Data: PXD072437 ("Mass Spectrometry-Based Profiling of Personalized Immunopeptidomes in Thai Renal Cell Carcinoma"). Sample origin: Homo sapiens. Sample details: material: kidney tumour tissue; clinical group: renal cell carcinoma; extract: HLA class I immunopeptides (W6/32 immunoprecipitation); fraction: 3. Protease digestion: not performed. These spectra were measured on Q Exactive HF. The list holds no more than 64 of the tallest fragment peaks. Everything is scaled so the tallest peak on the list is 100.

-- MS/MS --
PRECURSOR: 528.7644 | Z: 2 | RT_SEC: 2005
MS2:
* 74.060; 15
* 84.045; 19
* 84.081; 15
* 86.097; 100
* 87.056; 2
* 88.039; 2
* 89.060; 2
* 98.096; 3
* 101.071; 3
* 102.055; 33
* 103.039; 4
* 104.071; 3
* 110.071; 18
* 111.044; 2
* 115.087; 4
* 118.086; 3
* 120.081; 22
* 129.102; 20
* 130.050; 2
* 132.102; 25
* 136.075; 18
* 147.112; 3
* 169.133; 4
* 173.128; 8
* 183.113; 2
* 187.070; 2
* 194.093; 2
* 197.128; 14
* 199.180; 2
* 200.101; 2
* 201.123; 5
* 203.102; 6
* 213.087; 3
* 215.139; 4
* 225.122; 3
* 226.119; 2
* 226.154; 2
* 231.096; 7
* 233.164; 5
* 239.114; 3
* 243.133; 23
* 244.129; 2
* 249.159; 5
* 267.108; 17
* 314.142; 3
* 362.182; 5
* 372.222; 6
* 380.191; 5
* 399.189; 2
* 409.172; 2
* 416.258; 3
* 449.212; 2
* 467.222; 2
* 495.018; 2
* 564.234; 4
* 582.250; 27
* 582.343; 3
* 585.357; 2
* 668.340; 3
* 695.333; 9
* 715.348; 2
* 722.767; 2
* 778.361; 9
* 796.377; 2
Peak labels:
- imm. T, 74.06
- imm. E-H2O, 84.05
- imm. L/I, 86.10
- imm. D, 88.04
- imm. E, 102.06
- imm. H, 110.07
- y(1), 132.10
- LS-CO internal, 173.13
- LS-H2O internal, 183.11
- IT-H2O internal, 197.13
- LS internal, 201.12
- TE-CO internal, 203.10
- TE-H2O internal, 213.09
- IT internal, 215.14
- TE internal, 231.10
- a(2), 239.11
- y(2)-H2O, 243.13
- b(2), 267.11
- b(3)-H2O, 362.18
- b(3), 380.19
- b(4)-H2O, 449.21
- b(4), 467.22
- b(5)-H2O, 564.23
- b(5), 582.25
- b(6), 695.33
- b(7), 796.38
Putative peptide: HELSDITEL
Reliability: 99%
Modified residues: none
Elemental formula: C45H73N11O18
Explained intensity: 67%
Species: Homo sapiens
Stretches of unproven order: H1-E2